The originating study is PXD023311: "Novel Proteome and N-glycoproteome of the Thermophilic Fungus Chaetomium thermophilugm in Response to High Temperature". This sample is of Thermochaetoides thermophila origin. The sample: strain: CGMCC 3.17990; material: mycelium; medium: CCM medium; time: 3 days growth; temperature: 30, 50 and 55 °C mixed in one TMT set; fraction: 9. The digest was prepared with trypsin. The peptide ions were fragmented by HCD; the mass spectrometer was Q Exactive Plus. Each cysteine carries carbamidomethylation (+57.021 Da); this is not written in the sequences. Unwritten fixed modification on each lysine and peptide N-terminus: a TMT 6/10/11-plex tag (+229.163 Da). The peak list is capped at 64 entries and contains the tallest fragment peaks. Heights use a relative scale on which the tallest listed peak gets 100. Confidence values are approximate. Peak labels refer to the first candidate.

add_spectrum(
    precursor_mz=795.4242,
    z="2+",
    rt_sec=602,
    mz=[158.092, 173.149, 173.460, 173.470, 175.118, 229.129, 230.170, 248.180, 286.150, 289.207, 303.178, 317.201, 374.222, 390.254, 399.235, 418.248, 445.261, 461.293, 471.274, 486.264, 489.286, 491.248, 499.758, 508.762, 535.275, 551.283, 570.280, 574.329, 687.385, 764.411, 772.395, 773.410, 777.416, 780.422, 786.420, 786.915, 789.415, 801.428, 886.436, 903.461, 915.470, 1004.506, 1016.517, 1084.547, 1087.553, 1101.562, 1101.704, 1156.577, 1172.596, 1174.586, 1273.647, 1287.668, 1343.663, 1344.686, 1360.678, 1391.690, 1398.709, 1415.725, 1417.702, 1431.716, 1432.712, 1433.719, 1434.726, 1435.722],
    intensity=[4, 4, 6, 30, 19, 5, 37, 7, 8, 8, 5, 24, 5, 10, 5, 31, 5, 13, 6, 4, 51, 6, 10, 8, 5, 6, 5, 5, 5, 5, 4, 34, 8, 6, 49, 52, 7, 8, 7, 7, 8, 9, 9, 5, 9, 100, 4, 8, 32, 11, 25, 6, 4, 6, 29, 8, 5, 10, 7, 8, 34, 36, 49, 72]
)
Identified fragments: 1101.562 [y11], 786.915 [prec-NH3^2+], 489.286 [b3], 786.420 [prec-H2O^2+], 230.170 [tag ion], 1172.596 [y12], 418.248 [b2], 1273.647 [y13], 317.201 [b1], 175.118 [y1], 461.293 [a3], 1174.586 [b10], 390.254 [a2], 1415.725 [b13], 1087.553 [b9], 1004.506 [y10], 1016.517 [b8], 915.470 [b7], 286.150 [y3-NH3], 801.428 [b6], 1156.577 [b10-H2O], 289.207 [a1], 903.461 [y9], 789.415 [y8], 886.436 [y9-NH3], 1344.686 [b12], 551.283 [y11^2+], 471.274 [b3-H2O], 1287.668 [b11], 303.178 [y3], 687.385 [b5], 574.329 [y6], 399.235 [y4-NH3], 229.129 [y2-NH3], 1398.709 [b13-NH3], 486.264 [y5-NH3], 772.395 [y8-NH3], 158.092 [y1-NH3]
Sequence: STAPTNNTASLGAR
Estimated confidence: almost certain
Modifications: only the fixed ones; Molecular formula: C62[13C]4H113N20[15N]O24; Theoretical neutral mass: 1588.8372 Da; Error: -2.1 ppm; Backbone bonds with an ion: 13 of 13; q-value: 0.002; Protein match: RNA binding protein (CTHT_0014120, G0S1M4); Protein positions: 459-472; Protein's organism: Chaetomium thermophilum; Order taken from the database: none